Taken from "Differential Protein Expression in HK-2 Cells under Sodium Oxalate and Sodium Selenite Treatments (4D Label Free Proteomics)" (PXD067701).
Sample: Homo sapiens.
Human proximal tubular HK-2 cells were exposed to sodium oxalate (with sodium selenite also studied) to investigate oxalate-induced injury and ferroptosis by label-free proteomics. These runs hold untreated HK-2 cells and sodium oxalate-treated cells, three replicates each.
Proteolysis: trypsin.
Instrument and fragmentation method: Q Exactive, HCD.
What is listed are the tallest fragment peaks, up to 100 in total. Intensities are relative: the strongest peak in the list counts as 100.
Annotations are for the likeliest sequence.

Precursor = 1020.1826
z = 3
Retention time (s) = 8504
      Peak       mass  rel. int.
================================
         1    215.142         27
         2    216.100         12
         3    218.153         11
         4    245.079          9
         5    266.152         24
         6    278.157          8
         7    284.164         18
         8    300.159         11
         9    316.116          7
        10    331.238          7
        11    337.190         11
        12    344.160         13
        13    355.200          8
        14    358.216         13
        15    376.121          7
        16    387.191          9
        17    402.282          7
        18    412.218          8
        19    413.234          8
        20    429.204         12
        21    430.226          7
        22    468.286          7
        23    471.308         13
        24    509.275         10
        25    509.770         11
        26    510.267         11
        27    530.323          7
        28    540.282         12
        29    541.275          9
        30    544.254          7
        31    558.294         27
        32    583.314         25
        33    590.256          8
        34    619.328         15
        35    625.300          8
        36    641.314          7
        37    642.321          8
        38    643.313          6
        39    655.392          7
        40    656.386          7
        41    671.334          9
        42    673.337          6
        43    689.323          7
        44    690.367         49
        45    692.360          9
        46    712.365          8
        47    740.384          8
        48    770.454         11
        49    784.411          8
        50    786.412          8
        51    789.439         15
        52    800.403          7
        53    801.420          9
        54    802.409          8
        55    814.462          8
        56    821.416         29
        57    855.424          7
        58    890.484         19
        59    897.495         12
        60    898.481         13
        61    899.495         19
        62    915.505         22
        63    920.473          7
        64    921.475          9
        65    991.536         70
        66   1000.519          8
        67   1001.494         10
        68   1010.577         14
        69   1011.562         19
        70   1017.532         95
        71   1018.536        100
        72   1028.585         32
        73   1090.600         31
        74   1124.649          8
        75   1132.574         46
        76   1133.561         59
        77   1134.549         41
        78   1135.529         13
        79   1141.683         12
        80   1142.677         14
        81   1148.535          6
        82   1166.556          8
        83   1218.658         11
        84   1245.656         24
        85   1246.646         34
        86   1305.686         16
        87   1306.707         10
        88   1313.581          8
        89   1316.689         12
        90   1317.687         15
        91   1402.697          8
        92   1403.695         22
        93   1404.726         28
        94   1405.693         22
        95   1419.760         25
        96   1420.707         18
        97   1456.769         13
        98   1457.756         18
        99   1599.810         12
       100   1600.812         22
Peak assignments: 215.142: b2, 218.153: y2, 331.238: y3, 402.282: y4, 590.256: b5, 673.337: y6-NH3, 689.323: b6, 690.367: y6, 789.439: y7, 890.484: y8, 991.536: y9, 1090.600: y10, 1218.658: y11, 1305.686: y12, 1313.581: b11, 1402.697: y13-NH3, 1419.760: y13
Best candidate: TLMEDVENSFFLNVNSQVTTVC[+57.0215]QALAK, almost certain, 99%
PTMs: carbamidomethylation on C22
Formula: C132H212N34O45S2
Error: +15.4 ppm
Explained intensity: 20%
Cleavages seen: 15 of 26
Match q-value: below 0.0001
Protein: Palmitoyl-protein thioesterase 1 (PPT1, P50897)